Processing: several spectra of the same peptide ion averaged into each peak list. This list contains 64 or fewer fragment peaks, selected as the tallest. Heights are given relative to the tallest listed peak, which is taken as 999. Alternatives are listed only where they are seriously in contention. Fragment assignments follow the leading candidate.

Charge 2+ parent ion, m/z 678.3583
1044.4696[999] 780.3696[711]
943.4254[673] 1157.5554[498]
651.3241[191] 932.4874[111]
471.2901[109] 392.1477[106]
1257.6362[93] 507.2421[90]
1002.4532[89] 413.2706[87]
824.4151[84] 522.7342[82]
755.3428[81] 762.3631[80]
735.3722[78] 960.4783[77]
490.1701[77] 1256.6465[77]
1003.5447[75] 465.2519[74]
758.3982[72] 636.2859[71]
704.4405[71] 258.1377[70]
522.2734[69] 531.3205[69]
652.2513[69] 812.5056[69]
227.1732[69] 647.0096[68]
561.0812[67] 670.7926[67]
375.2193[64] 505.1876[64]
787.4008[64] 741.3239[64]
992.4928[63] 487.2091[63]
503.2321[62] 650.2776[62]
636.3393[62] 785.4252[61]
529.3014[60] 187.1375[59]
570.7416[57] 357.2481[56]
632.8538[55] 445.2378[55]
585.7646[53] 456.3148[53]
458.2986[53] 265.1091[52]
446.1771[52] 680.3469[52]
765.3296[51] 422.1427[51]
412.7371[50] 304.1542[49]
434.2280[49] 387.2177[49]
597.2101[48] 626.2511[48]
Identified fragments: 1044.4696 y8, 780.3696 y6, 943.4254 y7, 1157.5554 y9, 651.3241 y5, 1257.6362 y10 M+1, 507.2421 int. ITYE, 413.2706 b4, 522.7342 y8++, 762.3631 y6-H2O, 1256.6465 y10, 258.1377 y2-H2O, 522.2734 y4, 375.2193 y3, 265.1091 int. TY, 422.1427 int. YEE
Putative IDs:
1. VVITYEEFVEK (99%)
Formula: C64H98N12O20
Calculated mass: 1354.7020 Da
Intensity explained: 55%
Cleavages seen: 8 of 10
Order not shown by the fragments: V9-K11

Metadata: The sample was prepared from Zea mays. The fragmentation method was CID.